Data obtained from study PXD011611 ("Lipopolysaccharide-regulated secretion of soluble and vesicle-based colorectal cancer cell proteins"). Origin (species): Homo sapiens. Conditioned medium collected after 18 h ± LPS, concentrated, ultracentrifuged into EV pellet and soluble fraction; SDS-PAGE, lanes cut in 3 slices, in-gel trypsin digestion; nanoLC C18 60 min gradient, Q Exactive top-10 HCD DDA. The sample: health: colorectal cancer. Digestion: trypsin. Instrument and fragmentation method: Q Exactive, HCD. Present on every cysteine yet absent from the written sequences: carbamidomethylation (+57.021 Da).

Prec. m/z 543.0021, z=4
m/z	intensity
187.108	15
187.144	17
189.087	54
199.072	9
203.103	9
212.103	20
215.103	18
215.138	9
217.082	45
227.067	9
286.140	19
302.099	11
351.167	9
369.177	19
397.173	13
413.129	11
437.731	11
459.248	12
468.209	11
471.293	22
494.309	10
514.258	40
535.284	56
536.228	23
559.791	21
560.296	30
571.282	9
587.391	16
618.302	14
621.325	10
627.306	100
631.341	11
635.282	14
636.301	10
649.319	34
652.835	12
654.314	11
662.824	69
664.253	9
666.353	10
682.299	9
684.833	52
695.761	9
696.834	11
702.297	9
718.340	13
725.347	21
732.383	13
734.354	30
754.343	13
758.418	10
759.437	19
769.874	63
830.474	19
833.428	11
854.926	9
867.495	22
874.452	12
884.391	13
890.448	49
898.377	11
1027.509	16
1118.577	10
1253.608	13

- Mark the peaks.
  - 187.108: int. AE[Methyl]-CO
- 189.087: a2
- 199.072: b2-H2O
- 203.103: int. TT
- 215.103: int. AE[Methyl]
- 217.082: b2
- 286.140: int. DGL
- 302.099: int. EDG
- 459.248: y3
- 514.258: y9++
- 560.296: y4
- 618.302: y11-H2O++
- 627.306: y11++
- 654.314: y12-NH3++
- 662.824: y12++
- 702.297: b7
- 725.347: y13-H2O++
- 732.383: y6
- 734.354: y13++
- 769.874: y14++
- 833.428: y7
- 854.926: y16++
- 890.448: y8
- 898.377: b9-H2O
- 1027.509: y9
- 1253.608: y11

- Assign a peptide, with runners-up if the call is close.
    SEEDGLAE[Methyl]APEHGTTATFHR (prob. 90%)

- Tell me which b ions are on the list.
  b2 and b7.

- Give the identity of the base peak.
  m/z 627.306, ion y11++, the last 11 residues (PEHGTTATFHR), charge 2+.

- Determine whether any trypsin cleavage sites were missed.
  Count: 0.